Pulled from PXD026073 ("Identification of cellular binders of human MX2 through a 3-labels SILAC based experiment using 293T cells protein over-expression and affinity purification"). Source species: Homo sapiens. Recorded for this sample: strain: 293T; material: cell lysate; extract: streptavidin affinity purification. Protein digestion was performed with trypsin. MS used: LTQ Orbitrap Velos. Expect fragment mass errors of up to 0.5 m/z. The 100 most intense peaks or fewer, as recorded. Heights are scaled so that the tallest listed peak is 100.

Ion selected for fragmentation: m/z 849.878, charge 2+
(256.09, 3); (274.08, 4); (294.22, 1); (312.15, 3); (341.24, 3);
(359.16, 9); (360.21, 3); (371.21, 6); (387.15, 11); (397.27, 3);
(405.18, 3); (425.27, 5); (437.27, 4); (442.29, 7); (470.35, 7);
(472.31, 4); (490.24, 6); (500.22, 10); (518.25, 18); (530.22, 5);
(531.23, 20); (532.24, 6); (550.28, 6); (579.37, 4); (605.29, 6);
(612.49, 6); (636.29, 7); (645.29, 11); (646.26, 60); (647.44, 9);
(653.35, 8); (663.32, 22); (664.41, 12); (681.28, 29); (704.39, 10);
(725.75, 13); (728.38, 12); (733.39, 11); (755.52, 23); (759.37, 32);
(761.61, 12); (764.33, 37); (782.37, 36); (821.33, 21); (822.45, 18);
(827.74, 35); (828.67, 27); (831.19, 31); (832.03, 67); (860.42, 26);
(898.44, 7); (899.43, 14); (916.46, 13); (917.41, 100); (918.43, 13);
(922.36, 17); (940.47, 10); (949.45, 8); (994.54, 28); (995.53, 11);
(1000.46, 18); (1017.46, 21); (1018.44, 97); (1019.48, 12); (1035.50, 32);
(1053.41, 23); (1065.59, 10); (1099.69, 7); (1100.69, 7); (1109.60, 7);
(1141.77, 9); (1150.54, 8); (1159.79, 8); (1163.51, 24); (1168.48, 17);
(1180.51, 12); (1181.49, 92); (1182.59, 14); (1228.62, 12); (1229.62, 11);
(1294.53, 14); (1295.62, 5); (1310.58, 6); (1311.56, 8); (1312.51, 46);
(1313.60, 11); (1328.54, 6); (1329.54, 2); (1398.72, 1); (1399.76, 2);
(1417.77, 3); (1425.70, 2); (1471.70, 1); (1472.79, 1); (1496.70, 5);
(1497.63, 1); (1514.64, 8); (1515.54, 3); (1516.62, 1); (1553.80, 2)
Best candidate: GTDIMYTGTLDC[+57.0215]WR[+10.0083] [99%]
PTMs: carbamidomethylation on C12 and a heavy SILAC label on R14
Elemental formula: C66[13C]6H109N15[15N]4O24S2
Theoretical neutral mass: 1697.7417 Da
Intensity explained: 65%
Protein: ADP/ATP translocase 2 (SLC25A5, P05141)
Location: 246-259
Measured neutral mass: 1697.741 Da
Fragment ions: 371.21: y2 +WR[+10.0083], 531.23: y3 +C[+57.0215], 646.26: y4 +D, 759.37: y5 +L, 860.42: y6 +T, 917.41: y7 +G, 1018.44: y8 +T, 1181.49: y9 +Y, 1312.51: y10 +M, 1425.70: y11 +I, 274.08: b3 +GTD, 387.15: b4 +I, 518.25: b5 +M, 681.28: b6 +Y, 782.37: b7 +T, 940.47: b9 +GT, 1053.41: b10 +L, 1168.48: b11 +D, 1328.54: b12 +C[+57.0215], 1514.64: b13 +W, 899.43: y7-H2O, 1000.46: y8-H2O, 1163.51: y9-H2O, 1294.53: y10-H2O, 256.09: b3-H2O, 500.22: b5-H2O, 663.32: b6-H2O, 764.33: b7-H2O, 922.36: b9-H2O, 1035.50: b10-H2O, 1150.54: b11-H2O, 1310.58: b12-H2O, 1311.56: b12-NH3, 1496.70: b13-H2O, 359.16: a4, 490.24: a5, 653.35: a6, 821.33: b8-H2O or y13^2, 532.24: y3 isotope, 647.44: y4 isotope, 664.41: b6-H2O isotope, 918.43: y7 isotope, 1019.48: y8 isotope, 1182.59: y9 isotope, 1313.60: y10 isotope, 1329.54: b12 isotope, 1515.54: b13 isotope